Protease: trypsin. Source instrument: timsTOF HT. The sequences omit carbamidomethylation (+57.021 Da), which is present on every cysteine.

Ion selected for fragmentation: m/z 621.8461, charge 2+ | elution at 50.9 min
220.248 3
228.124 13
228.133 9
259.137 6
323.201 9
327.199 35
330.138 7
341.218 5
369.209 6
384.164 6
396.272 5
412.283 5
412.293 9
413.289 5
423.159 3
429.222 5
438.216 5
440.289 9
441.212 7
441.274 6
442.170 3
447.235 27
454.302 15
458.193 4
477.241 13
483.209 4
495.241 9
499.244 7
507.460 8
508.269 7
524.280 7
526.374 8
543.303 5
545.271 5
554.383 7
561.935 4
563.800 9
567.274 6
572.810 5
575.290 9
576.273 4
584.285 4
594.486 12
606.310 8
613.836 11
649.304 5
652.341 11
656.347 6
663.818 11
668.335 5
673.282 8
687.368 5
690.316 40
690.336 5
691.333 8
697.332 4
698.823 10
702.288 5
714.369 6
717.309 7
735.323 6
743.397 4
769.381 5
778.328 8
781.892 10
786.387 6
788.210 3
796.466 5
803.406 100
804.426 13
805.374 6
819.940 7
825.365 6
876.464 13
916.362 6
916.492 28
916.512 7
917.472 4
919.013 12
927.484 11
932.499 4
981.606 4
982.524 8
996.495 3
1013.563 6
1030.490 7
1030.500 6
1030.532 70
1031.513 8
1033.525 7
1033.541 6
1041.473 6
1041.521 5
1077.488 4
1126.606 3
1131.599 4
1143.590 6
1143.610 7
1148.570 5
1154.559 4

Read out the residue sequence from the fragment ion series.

The precursor is at m/z 621.8461, its charge is 2+, and its neutral mass is 1241.678 Da.

y ladder as read from the C-terminus, with water plus a proton (19.018) as the base:
y ion 447.235: +428.217 = a gap that this step does not resolve
y ion 576.273: +129.038 = E
y ion 690.316: +114.043 = N
y ion 803.406: +113.090 = L/I
y ion 916.492: +113.086 = L/I
y ion 1030.532: +114.040 = N
y ion 1143.610: +113.078 = L/I
From the end of the y ladder to the whole peptide (MH+): 99.07 = V

b series read N-terminus first; origin at a proton (1.007):
b ion 327.199: +326.192 = a gap that this step does not resolve
b ion 440.289: +113.090 = L/I
b ion 796.466: +356.177 = a gap that this step does not resolve
What is left from the last b ion to MH+ less water: 428.21 = a gap that this step does not resolve

The steps fix VLNLLNE[gap 428.217], where a mass stands for residues that they leave open. Read L as L or I.

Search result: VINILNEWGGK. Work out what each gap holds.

WGGK weighs 428.217, for the gap of 428.217.
Total: 1241.677 Da calculated, 1241.678 Da from the precursor.

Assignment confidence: 0.99
Annotated peaks: b3+ at 327.199, internal INI at 341.218, a4+ at 412.293, y4-H2O+ at 429.222, b4+ at 440.289, y4+ at 447.235, internal INIL at 454.302, y10-NH3++ at 563.800, y5+ at 576.273, y6-NH3+ at 673.282, y6+ at 690.316, y7-NH3+ at 786.387, b7+ at 796.466, y7+ at 803.406, y8+ at 916.492, b8+ at 982.524, y9+ at 1030.532, y10-NH3+ at 1126.606, y10+ at 1143.610